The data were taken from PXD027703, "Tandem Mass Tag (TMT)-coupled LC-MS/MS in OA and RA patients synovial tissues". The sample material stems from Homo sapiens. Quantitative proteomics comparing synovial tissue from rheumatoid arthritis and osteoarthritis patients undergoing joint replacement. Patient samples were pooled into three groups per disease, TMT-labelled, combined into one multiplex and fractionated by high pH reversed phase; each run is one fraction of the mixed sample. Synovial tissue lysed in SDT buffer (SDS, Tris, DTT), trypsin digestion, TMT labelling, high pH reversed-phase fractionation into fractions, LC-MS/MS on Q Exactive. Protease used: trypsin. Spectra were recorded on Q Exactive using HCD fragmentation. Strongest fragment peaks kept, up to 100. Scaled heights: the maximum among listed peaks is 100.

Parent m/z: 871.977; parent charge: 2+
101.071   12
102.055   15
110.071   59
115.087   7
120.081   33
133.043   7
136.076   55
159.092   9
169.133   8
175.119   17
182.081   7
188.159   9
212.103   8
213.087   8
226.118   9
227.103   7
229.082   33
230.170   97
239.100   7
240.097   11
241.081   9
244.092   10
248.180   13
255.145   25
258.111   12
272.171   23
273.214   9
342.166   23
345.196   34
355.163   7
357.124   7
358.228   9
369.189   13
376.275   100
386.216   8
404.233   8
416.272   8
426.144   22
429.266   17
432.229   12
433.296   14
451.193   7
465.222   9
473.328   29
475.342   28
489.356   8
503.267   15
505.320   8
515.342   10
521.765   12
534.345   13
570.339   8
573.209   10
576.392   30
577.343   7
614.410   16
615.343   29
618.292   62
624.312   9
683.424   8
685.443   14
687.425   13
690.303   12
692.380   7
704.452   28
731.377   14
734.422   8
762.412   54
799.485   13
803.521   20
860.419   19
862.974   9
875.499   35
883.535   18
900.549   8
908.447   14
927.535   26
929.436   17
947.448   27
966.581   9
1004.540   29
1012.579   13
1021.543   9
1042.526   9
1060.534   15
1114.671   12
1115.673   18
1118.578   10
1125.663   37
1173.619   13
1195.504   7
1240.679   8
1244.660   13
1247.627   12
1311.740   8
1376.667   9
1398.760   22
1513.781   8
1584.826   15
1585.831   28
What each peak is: 102.055 (imm(E)); 175.119 (y1); 230.170 (intact tag); 255.145 (y2-17); 272.171 (y2); 345.196 (b1); 369.189 (y3-17); 386.216 (y3); 404.233 (a2); 432.229 (b2); 503.267 (b3); 570.339 (y5); 618.292 (b4); 683.424 (y6); 731.377 (b5); 860.419 (b6); 862.974 (precursor-18^2+); 883.535 (y8); 929.436 (b7-18); 947.448 (b7); 1012.579 (y9); 1042.526 (b8-18); 1060.534 (b8); 1125.663 (y10); 1173.619 (b9); 1240.679 (y11); 1244.660 (b10); 1311.740 (y12); 1398.760 (y13)
Suggested sequence: [TMT6plex]-DSADIESILALNPR - high
Elemental formula: C72[13C]4H128N19[15N]O26
Calculated monoisotopic mass: 1741.9413 Da
Backbone bonds with an ion: 13 of 13
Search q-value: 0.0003
Species: Homo sapiens
Measured neutral mass: 1741.939 Da